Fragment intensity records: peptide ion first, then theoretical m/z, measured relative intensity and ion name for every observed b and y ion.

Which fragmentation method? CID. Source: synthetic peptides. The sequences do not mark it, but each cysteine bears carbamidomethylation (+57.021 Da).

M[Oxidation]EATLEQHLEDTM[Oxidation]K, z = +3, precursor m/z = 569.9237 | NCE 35
198.102 ... 0.3% [y3++]
277.085 ... 13.0% [b2]
294.148 ... 1.5% [y2]
320.136 ... 0.5% [y5++]
348.122 ... 10.3% [b3]
395.196 ... 13.8% [y3]
445.208 ... 8.6% [y7++]
449.170 ... 5.1% [b4]
478.711 ... 6.9% [b8++]
509.237 ... 13.7% [y8++]
510.223 ... 6.2% [y4]
535.253 ... 6.5% [b9++]
562.254 ... 3.0% [b5]
573.758 ... 2.4% [y9++]
599.774 ... 1.4% [b10++]
630.300 ... 21.1% [y10++]
639.265 ... 9.5% [y5]
657.288 ... 12.7% [b11++]
680.824 ... 55.8% [y11++]
691.297 ... 5.1% [b6]
707.811 ... 12.8% [b12++]
716.343 ... 100.0% [y12++]
752.349 ... 8.0% [y6]
780.864 ... 17.1% [y13++]
781.329 ... 17.1% [b13++]
819.355 ... 1.2% [b7]
889.408 ... 2.4% [y7]
956.414 ... 0.8% [b8]
1017.467 ... 0.4% [y8]
1069.498 ... 0.6% [b9]
1146.510 ... 0.7% [y9]
1198.541 ... 0.2% [b10]
1360.641 ... 0.1% [y11]

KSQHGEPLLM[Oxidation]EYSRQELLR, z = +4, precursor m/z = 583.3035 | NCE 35
175.119 ... 1.7% [y1]
180.096 ... 1.1% [b5+++]
201.147 ... 0.4% [y3++]
216.134 ... 1.7% [b2]
223.110 ... 0.3% [b6+++]
241.130 ... 3.3% [b4++]
255.461 ... 0.9% [b7+++]
265.668 ... 0.2% [y4++]
269.640 ... 3.8% [b5++]
272.168 ... 0.8% [y6+++]
288.203 ... 1.6% [y2]
293.156 ... 0.7% [b8+++]
301.179 ... 0.5% [y7+++]
330.850 ... 0.7% [b9+++]
334.162 ... 24.2% [b6++]
344.193 ... 1.2% [b3]
382.688 ... 7.1% [b7++]
401.287 ... 4.1% [y3]
407.748 ... 2.7% [y6++]
439.230 ... 28.7% [b8++]
447.559 ... 8.1% [y10+++]
451.264 ... 6.3% [y7++]
477.231 ... 1.2% [b12+++]
481.252 ... 12.1% [b4]
485.254 ... 11.5% [y11+++]
495.772 ... 29.3% [b9++]
530.330 ... 4.7% [y4]
532.796 ... 24.2% [y8++]
538.273 ... 5.4% [b5]
555.299 ... 55.5% [y13+++]
558.275 ... 2.5% [b14+++]
569.290 ... 12.6% [b10++]
597.317 ... 30.4% [y9++]
598.314 ... 6.6% [y14+++]
617.321 ... 1.9% [y15+++]
633.811 ... 7.3% [b11++]
643.976 ... 2.8% [b16+++]
658.388 ... 3.0% [y5]
663.007 ... 11.5% [y16+++]
667.316 ... 37.3% [b6]
670.835 ... 82.6% [y10++]
681.670 ... 0.8% [b17+++]
705.693 ... 1.9% [y17+++]
715.343 ... 2.6% [b12++]
719.365 ... 3.9% [b18+++]
727.377 ... 75.6% [y11++]
734.704 ... 58.6% [y18+++]
758.859 ... 1.8% [b13++]
764.369 ... 2.6% [b7]
783.919 ... 10.2% [y12++]
814.489 ... 1.3% [y6]
832.445 ... 100.0% [y13++]
836.909 ... 1.2% [b14++]
877.453 ... 9.1% [b8]
896.967 ... 1.2% [y14++]
900.939 ... 0.4% [b15++]
901.521 ... 0.4% [y7]
925.477 ... 8.9% [y15++]
965.460 ... 1.0% [b16++]
990.537 ... 3.2% [b9]
994.007 ... 1.8% [y16++]
1022.002 ... 1.3% [b17++]
1064.585 ... 0.1% [y8]
1078.544 ... 0.3% [b18++]
1101.552 ... 0.2% [y18++]
1137.572 ... 0.1% [b10]

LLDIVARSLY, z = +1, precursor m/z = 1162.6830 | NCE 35
342.202 ... 1.8% [b3]
382.197 ... 0.1% [y3]
455.286 ... 1.6% [b4]
538.298 ... 2.5% [y4]
554.355 ... 1.5% [b5]
609.336 ... 2.3% [y5]
625.392 ... 1.9% [b6]
708.404 ... 3.7% [y6]
781.493 ... 12.8% [b7]
821.488 ... 100.0% [y7]
868.525 ... 6.7% [b8]
936.515 ... 8.1% [y8]
981.609 ... 12.5% [b9]
1049.599 ... 0.6% [y9]

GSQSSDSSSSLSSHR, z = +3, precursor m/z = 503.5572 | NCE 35
145.061 ... 1.6% [b2]
175.119 ... 2.3% [y1]
200.109 ... 0.6% [y3++]
273.119 ... 3.9% [b3]
300.167 ... 0.9% [y5++]
312.178 ... 1.5% [y2]
360.151 ... 8.0% [b4]
387.199 ... 4.0% [y7++]
399.210 ... 2.8% [y3]
430.715 ... 4.7% [y8++]
447.183 ... 3.6% [b5]
474.231 ... 12.7% [y9++]
486.242 ... 53.5% [y4]
531.744 ... 23.3% [y10++]
562.210 ... 2.9% [b6]
575.260 ... 32.8% [y11++]
599.326 ... 2.6% [y5]
618.776 ... 100.0% [y12++]
649.242 ... 2.2% [b7]
682.805 ... 52.0% [y13++]
686.358 ... 3.2% [y6]
726.321 ... 0.9% [y14++]
736.274 ... 0.6% [b8]
773.390 ... 0.7% [y7]
823.306 ... 0.3% [b9]
860.422 ... 0.4% [y8]
910.338 ... 0.1% [b10]
947.454 ... 0.1% [y9]
1023.423 ... 0.1% [b11]
1062.481 ... 0.2% [y10]

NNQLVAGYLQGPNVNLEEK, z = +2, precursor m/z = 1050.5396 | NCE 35
357.152 ... 5.1% [b3]
405.198 ... 3.3% [y3]
470.236 ... 7.9% [b4]
500.259 ... 0.2% [y9++]
518.282 ... 7.6% [y4]
564.288 ... 0.7% [y10++]
569.304 ... 10.5% [b5]
632.325 ... 22.8% [y5]
640.341 ... 8.6% [b6]
697.363 ... 2.1% [b7]
702.362 ... 0.3% [y12++]
730.873 ... 1.4% [y13++]
731.393 ... 4.6% [y6]
766.391 ... 1.1% [y14++]
845.436 ... 2.3% [y7]
860.426 ... 16.8% [b8]
872.467 ... 1.7% [y16++]
936.497 ... 6.2% [y17++]
942.489 ... 28.1% [y8]
973.510 ... 22.0% [b9]
999.511 ... 100.0% [y9]
1101.569 ... 32.3% [b10]
1127.569 ... 27.5% [y10]
1158.590 ... 13.5% [b11]
1240.653 ... 39.7% [y11]
1255.643 ... 0.5% [b12]
1369.686 ... 1.9% [b13]
1403.717 ... 13.9% [y12]
1460.738 ... 41.0% [y13]
1468.754 ... 19.0% [b14]
1531.775 ... 46.1% [y14]
1582.797 ... 4.2% [b15]
1630.844 ... 11.7% [y15]
1695.881 ... 6.8% [b16]
1743.928 ... 4.5% [y16]
1824.924 ... 4.1% [b17]
1871.986 ... 0.3% [y17]
1953.966 ... 1.9% [b18]

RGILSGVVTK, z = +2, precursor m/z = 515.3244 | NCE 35
147.113 ... 2.7% [y1]
214.130 ... 1.0% [b2]
248.160 ... 36.9% [y2]
264.169 ... 0.2% [b5++]
292.679 ... 1.2% [b6++]
327.214 ... 2.9% [b3]
342.214 ... 2.4% [b7++]
347.229 ... 15.6% [y3]
352.221 ... 0.3% [y7++]
391.748 ... 3.0% [b8++]
408.763 ... 0.8% [y8++]
437.274 ... 2.6% [y9++]
440.298 ... 6.5% [b4]
442.272 ... 31.8% [b9++]
446.297 ... 3.0% [y4]
503.319 ... 7.1% [y5]
527.330 ... 4.5% [b5]
584.352 ... 14.5% [b6]
590.351 ... 4.5% [y6]
683.420 ... 61.5% [b7]
703.435 ... 3.1% [y7]
782.488 ... 100.0% [b8]
816.519 ... 1.6% [y8]
873.540 ... 6.4% [y9]
883.536 ... 41.0% [b9]

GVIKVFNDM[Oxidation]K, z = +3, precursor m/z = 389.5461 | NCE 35
147.113 ... 3.3% [y1]
157.097 ... 9.3% [b2]
205.091 ... 0.5% [y3++]
249.176 ... 0.6% [b5++]
262.113 ... 0.8% [y4++]
270.181 ... 2.3% [b3]
294.148 ... 5.9% [y2]
322.710 ... 0.5% [b6++]
335.647 ... 1.3% [y5++]
385.181 ... 0.2% [y6++]
398.276 ... 0.2% [b4]
409.175 ... 1.3% [y3]
437.245 ... 0.9% [b8++]
449.229 ... 8.4% [y7++]
497.345 ... 7.5% [b5]
505.771 ... 100.0% [y8++]
510.763 ... 6.6% [b9++]
523.218 ... 2.0% [y4]
555.305 ... 0.6% [y9++]
644.413 ... 0.6% [b6]
670.286 ... 0.2% [y5]
758.456 ... 1.6% [b7]
769.355 ... 0.4% [y6]
873.483 ... 0.1% [b8]

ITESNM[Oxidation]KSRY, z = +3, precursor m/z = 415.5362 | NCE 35
182.081 ... 0.1% [y1]
213.111 ... 0.1% [y3++]
215.139 ... 17.3% [b2]
277.158 ... 0.1% [y4++]
338.182 ... 0.5% [y2]
344.182 ... 0.4% [b3]
350.676 ... 0.3% [y5++]
407.697 ... 1.3% [y6++]
410.697 ... 0.6% [b7++]
425.214 ... 1.1% [y3]
431.214 ... 0.2% [b4]
451.213 ... 14.5% [y7++]
454.213 ... 0.1% [b8++]
515.735 ... 100.0% [y8++]
532.264 ... 0.4% [b9++]
545.257 ... 0.1% [b5]
553.309 ... 0.3% [y4]
566.259 ... 86.6% [y9++]
692.292 ... 0.1% [b6]
700.345 ... 0.1% [y5]
901.420 ... 0.1% [y7]

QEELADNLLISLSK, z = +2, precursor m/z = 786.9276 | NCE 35
234.145 ... 7.3% [y2]
258.108 ... 4.5% [b2]
347.229 ... 9.1% [y3]
387.151 ... 12.9% [b3]
387.260 ... 12.9% [y7++]
434.261 ... 100.0% [y4]
444.282 ... 0.3% [y8++]
500.235 ... 7.8% [b4]
537.314 ... 0.7% [y10++]
547.345 ... 43.0% [y5]
571.272 ... 9.5% [b5]
593.856 ... 6.5% [y11++]
658.377 ... 5.7% [y12++]
660.429 ... 35.7% [y6]
686.299 ... 6.9% [b6]
722.898 ... 1.8% [y13++]
773.513 ... 11.2% [y7]
800.342 ... 1.1% [b7]
887.556 ... 33.7% [y8]
913.426 ... 4.5% [b8]
1002.583 ... 80.5% [y9]
1026.510 ... 8.7% [b9]
1073.620 ... 86.3% [y10]
1139.594 ... 28.2% [b10]
1186.704 ... 26.1% [y11]
1226.626 ... 4.2% [b11]
1315.747 ... 21.3% [y12]
1339.710 ... 2.5% [b12]
1426.742 ... 2.4% [b13]
1444.789 ... 0.7% [y13]

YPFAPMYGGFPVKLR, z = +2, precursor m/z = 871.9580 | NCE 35
261.123 ... 1.3% [b2]
288.203 ... 1.0% [y2]
408.192 ... 4.7% [b3]
416.298 ... 1.6% [y3]
437.269 ... 0.7% [y8++]
479.229 ... 15.8% [b4]
515.366 ... 1.1% [y4]
518.801 ... 2.9% [y9++]
576.282 ... 1.6% [b5]
584.321 ... 2.3% [y10++]
612.419 ... 14.2% [y5]
632.847 ... 36.0% [y11++]
668.366 ... 15.0% [y12++]
707.322 ... 6.0% [b6]
728.360 ... 0.9% [b13++]
741.900 ... 15.0% [y13++]
759.488 ... 5.6% [y6]
790.426 ... 20.5% [y14++]
816.509 ... 9.0% [y7]
873.531 ... 3.9% [y8]
927.407 ... 2.6% [b8]
984.428 ... 2.2% [b9]
1036.594 ... 12.1% [y9]
1131.497 ... 5.8% [b10]
1167.634 ... 5.9% [y10]
1228.550 ... 0.3% [b11]
1264.687 ... 100.0% [y11]
1327.618 ... 1.6% [b12]
1335.724 ... 10.0% [y12]
1455.713 ... 1.3% [b13]
1482.793 ... 8.5% [y13]
1568.797 ... 3.2% [b14]
1579.845 ... 0.3% [y14]